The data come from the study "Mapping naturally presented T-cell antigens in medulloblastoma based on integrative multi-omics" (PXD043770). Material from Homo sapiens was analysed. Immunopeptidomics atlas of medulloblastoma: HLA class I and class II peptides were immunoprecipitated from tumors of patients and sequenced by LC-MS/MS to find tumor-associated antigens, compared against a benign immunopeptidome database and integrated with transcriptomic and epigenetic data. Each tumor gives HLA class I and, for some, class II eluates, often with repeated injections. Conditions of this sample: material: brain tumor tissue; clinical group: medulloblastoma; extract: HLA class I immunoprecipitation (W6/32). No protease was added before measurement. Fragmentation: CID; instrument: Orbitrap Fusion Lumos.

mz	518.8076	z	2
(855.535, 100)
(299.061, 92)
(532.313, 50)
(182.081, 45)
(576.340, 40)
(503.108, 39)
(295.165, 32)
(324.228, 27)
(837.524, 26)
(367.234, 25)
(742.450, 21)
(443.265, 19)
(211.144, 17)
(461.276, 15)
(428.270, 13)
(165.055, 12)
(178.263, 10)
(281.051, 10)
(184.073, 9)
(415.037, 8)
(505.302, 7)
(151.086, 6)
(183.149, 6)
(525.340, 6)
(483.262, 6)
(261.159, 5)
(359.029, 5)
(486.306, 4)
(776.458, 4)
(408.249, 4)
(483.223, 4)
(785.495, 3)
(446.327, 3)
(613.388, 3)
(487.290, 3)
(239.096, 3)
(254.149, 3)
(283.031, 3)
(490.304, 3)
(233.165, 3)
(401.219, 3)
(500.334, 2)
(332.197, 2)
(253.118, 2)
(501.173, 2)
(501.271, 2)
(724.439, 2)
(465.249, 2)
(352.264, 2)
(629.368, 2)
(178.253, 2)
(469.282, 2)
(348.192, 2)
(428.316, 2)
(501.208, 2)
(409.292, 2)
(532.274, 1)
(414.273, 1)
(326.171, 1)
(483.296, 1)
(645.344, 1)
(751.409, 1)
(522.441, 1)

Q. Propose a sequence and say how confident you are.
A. LFSIAPLIY (prob. 99%)

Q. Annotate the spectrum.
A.
ion	m/z
y1+	182.081
int. PL-CO	183.149
int. PL	211.144
a2+	233.165
b2+	261.159
y2+	295.165
int. PLI	324.228
b3+	348.192
y3+	408.249
b4-H2O+	443.265
b4+	461.276
y4-H2O+	487.290
y4+	505.302
b5+	532.313
y5+	576.340
b6+	629.368
b7-H2O+	724.439
b7+	742.450
y7+	776.458
b8-H2O+	837.524
b8+	855.535

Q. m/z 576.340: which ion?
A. m/z 576.340 is y5+: the last 5 residues (APLIY), charge 1+.